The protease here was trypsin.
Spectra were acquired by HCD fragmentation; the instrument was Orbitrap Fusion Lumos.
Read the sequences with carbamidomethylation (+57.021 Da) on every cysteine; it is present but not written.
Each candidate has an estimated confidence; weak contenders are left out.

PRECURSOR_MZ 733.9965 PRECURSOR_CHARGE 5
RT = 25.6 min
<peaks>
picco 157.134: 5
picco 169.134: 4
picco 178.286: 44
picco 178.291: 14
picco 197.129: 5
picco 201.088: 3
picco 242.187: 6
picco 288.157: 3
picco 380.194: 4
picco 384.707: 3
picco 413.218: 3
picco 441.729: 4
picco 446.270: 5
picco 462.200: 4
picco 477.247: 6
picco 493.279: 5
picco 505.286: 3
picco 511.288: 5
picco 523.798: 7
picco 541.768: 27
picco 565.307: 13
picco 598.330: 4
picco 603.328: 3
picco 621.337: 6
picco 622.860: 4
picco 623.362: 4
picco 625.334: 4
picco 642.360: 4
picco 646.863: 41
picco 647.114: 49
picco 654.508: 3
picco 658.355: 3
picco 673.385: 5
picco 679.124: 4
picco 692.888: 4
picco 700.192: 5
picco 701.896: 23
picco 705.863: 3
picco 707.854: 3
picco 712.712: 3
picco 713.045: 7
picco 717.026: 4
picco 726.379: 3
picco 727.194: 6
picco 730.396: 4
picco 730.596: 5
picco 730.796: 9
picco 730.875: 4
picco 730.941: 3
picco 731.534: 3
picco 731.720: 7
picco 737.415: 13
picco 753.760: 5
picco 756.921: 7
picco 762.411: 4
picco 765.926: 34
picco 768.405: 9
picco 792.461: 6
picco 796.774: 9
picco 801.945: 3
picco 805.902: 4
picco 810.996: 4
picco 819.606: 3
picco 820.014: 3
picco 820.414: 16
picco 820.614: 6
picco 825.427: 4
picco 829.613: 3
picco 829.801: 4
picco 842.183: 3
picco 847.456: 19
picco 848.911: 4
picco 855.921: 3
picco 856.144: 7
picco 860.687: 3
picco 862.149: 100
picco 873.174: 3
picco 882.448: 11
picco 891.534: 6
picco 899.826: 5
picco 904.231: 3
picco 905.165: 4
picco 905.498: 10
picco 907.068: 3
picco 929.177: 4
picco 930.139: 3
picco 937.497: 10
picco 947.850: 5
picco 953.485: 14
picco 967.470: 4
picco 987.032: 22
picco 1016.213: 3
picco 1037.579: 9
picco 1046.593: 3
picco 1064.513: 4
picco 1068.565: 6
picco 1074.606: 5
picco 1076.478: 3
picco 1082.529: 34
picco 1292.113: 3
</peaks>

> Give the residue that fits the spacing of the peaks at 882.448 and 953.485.
The gap equals 71.037 and corresponds to alanine (A), which has a residue mass of 71.037.

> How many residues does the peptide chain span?
The peptide has 36 residues.

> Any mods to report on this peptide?
Nope.

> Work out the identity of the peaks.
1074.606 (y10) | 622.860 (y12(2+) +GL) | 673.385 (y13(2+) +T) | 701.896 (y14(2+) +G) | 737.415 (y15(2+) +A) | 765.926 (y16(2+) +G) | 847.456 (y17(2+) +Y) | 565.307 (y17(3+)) | 598.330 (y18(3+) +V) | 1037.579 (y21(2+) +PIA) | 753.760 (y23(3+) +GK) | 796.774 (y24(3+) +E) | 829.801 (y25(3+) +V) | 862.149 (y26(3+) +P) | 905.165 (y27(3+) +E) | 947.850 (y29(3+) +GA) | 380.194 (b3 +EHL) | 493.279 (b4 +I) | 621.337 (b5 +Q) | 768.405 (b6 +F) | 384.707 (b6(2+)) | 825.427 (b7 +G) | 413.218 (b7(2+)) | 882.448 (b8 +G) | 441.729 (b8(2+)) | 953.485 (b9 +A) | 477.247 (b9(2+)) | 1082.529 (b10 +E) | 541.768 (b10(2+)) | 937.497 (b18(2+)) | 625.334 (b18(3+)) | 987.032 (b19(2+) +V) | 658.355 (b19(3+)) | 1068.565 (b20(2+) +Y) | 712.712 (b20(3+)) | 731.720 (b21(3+) +G) | 692.888 (y14-H2O(2+)) | 756.921 (y16-H2O(2+)) | 603.328 (b5-H2O) | 1064.513 (b10-H2O) | 730.396 (precursor-H2O(5+)) | 730.596 (precursor-NH3(5+)) | 169.134 (int PV-CO) | 197.129 (int PV) | 201.088 (int AE) | 511.288 (int PVEGK) | 623.362 (y12(2+) iso1) | 713.045 (b20(3+) iso1) | 730.796 (precursor-NH3(5+) iso1) | 905.498 (y27(3+) iso1)

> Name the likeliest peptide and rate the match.
EHLIQFGGAEPVEGKPIAVYGAGTGLGVAHLVHVDK
Conf.: 98%
Next best: none

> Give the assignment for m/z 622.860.
The ion at m/z 622.860 is y12(2+), corresponding to the last 12 residues (GLGVAHLVHVDK), charge 2+.

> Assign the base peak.
mz=862.149; ion=y26(3+); description=the last 26 residues (PVEGKPIAVYGAGTGLGVAHLVHVDK), charge 3+